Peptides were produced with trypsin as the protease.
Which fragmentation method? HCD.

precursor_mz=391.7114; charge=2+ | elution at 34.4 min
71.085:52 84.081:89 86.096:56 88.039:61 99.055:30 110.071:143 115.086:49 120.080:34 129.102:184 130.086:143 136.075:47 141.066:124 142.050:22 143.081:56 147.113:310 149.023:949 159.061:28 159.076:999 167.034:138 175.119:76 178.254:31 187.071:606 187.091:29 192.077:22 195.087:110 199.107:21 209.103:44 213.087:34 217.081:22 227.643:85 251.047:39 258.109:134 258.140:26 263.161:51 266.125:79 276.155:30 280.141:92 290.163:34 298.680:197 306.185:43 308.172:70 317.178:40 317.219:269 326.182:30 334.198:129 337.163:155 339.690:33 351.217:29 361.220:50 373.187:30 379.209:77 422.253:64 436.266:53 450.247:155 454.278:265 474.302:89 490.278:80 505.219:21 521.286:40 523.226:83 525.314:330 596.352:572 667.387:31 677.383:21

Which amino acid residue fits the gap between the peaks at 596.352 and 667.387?
The gap amounts to 71.035; the matching residue is alanine (A) at residue mass 71.037.

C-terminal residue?
The residue is lysine (K).

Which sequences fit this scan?
1) DAAAHGLK: firm

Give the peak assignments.
147.113 is y1, 317.219 is y3, 454.278 is y4, 227.643 is y4++, 525.314 is y5, 263.161 is y5++, 596.352 is y6, 298.680 is y6++, 667.387 is y7, 334.198 is y7++, 187.071 is b2, 258.109 is b3, 523.226 is b6, 129.102 is y1-H2O, 130.086 is y1-NH3, 436.266 is y4-H2O, 290.163 is y6-NH3++, 505.219 is b6-H2O, 88.039 is a1, 159.076 is a2, 115.086 is int AA-CO, 143.081 is int AA, 195.087 is int HG, 209.103 is int AH, 266.125 is int AHG, 280.141 is int AAH, 308.172 is int HGL, 337.163 is int AAHG, 379.209 is int AHGL, 84.081 is immonium K-NH3, 86.096 is immonium L/I, 110.071 is immonium H

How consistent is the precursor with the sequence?
Since the calculated m/z is 391.7114, the error works out to 0.0 ppm.

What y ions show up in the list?
y1, y3, y4, y5, y6 and y7.

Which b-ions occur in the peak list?
b2, b3 and b6.

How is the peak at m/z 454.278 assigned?
The annotation at m/z 454.278 is y4, which stands for the last 4 residues (HGLK), charge 1+.